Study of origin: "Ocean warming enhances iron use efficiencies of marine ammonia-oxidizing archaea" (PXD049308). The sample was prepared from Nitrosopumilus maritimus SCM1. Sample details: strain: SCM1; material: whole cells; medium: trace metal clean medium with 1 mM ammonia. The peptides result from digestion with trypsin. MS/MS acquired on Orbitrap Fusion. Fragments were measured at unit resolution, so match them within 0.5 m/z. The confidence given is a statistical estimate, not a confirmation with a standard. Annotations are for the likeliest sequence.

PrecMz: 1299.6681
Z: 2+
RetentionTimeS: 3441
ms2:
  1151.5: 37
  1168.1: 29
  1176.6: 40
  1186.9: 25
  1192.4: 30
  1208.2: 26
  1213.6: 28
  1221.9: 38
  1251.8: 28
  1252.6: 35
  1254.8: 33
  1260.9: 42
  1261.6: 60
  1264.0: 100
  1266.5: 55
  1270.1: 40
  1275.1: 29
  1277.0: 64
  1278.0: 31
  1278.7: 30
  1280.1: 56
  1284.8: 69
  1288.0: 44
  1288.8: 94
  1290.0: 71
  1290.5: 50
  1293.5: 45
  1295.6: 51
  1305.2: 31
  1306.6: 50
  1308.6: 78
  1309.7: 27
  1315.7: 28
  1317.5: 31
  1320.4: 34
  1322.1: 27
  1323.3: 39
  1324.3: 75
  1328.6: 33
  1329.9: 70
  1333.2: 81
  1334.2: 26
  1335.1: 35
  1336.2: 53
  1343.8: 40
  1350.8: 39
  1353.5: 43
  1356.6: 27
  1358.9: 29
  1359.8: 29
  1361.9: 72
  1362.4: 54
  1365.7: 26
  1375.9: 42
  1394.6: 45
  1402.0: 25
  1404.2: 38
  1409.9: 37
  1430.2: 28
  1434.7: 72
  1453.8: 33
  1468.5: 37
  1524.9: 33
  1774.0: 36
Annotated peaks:
| m/z | ion |
|---|---|
| 1774.0 | y16 |
| 1213.6 | b11 |
| 1328.6 | b12 +D |
| 1290.5 | precursor-H2O²⁺ |
Proposed sequence: ITYTC[+57.0215]SVPGAYDMPIIVDTLLQK, 0.60